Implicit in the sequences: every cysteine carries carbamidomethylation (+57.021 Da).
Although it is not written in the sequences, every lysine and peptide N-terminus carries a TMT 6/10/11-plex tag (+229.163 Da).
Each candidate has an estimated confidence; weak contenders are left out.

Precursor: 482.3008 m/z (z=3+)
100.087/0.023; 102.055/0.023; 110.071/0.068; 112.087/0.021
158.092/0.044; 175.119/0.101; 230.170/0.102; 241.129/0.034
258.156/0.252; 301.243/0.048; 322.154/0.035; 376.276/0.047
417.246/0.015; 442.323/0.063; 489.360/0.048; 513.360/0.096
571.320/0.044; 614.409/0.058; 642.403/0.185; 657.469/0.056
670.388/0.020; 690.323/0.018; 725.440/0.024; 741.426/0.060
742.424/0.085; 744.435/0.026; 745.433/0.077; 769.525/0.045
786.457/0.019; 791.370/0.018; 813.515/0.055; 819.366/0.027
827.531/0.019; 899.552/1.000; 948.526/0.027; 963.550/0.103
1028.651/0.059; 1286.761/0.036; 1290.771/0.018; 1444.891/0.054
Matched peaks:
  102.055 imm E
  112.087 imm R-NH3
  158.092 y1-NH3
  175.119 y1
  230.170 intact tag
  417.246 y3
  1028.651 b6
  1444.891 prec
Proposed peptide: AKAALDLER
Probability: 65%
Could also be: something else (prob. 35%)

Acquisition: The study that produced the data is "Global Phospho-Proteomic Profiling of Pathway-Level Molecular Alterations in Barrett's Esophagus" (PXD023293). Sample organism: Homo sapiens. Sample details: material: esophageal biopsy; multiplexed: Barrett's esophagus, paired adjacent normal and non-Barrett's control biopsies. Cleavage enzyme: trypsin. Tandem mass spectra were obtained on Q Exactive HF-X. The peak lists were processed by MaxQuant, which moves fragments of known charge to their 1+ m/z.